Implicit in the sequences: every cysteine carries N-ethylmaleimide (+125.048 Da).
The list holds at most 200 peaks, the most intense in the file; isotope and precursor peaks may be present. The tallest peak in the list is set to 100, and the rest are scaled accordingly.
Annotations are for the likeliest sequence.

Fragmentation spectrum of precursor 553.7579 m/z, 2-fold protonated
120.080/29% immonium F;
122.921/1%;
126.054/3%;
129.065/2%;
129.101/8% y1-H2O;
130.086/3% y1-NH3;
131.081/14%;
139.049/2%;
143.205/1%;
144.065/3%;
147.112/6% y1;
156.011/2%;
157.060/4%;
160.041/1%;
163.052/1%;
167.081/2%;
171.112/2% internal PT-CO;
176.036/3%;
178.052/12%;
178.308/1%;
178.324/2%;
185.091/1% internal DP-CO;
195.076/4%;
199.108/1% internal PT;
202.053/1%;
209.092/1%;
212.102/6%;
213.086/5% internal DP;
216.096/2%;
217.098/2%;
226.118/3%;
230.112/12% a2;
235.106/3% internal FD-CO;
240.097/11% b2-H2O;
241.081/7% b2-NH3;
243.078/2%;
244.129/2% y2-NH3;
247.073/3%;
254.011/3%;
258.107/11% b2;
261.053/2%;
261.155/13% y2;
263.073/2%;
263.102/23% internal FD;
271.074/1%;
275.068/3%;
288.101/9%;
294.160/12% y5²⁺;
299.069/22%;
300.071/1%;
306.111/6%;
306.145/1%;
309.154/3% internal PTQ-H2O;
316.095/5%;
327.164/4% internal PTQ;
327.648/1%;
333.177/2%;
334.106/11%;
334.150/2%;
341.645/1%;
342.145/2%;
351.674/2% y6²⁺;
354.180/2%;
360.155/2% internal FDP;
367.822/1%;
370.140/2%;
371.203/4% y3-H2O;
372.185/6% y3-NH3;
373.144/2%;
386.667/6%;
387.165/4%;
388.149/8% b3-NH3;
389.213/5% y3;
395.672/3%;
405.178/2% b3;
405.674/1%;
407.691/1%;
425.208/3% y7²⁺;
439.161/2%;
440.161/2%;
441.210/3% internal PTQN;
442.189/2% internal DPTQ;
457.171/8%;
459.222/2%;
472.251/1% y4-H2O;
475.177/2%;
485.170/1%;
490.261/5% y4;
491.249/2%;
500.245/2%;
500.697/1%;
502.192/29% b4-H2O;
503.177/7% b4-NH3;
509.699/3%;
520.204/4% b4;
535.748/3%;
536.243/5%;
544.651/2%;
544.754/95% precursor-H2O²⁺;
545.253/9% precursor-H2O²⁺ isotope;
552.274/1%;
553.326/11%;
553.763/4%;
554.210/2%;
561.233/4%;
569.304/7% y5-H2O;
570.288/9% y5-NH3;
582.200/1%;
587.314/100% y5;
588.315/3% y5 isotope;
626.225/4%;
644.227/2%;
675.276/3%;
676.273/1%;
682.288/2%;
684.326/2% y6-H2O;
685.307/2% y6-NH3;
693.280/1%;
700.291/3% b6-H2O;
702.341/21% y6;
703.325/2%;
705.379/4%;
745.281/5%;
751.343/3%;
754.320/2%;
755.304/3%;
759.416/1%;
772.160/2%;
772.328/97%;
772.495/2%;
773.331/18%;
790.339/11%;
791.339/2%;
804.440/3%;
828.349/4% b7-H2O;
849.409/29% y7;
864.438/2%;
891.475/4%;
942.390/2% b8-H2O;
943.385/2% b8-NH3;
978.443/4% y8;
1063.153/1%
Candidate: QEFDPTQNK, probability 99%
Calculated monoisotopic mass: 1105.5040 Da
Precursor error: -2.5 ppm
Neutral mass: 1105.501 Da
Order not shown by the fragments: none

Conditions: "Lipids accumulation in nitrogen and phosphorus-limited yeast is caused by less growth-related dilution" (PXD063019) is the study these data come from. The study's record names Yarrowia lipolytica and Rhodotorula toruloides. The sample was digested using trypsin. Ion dissociation was performed by HCD.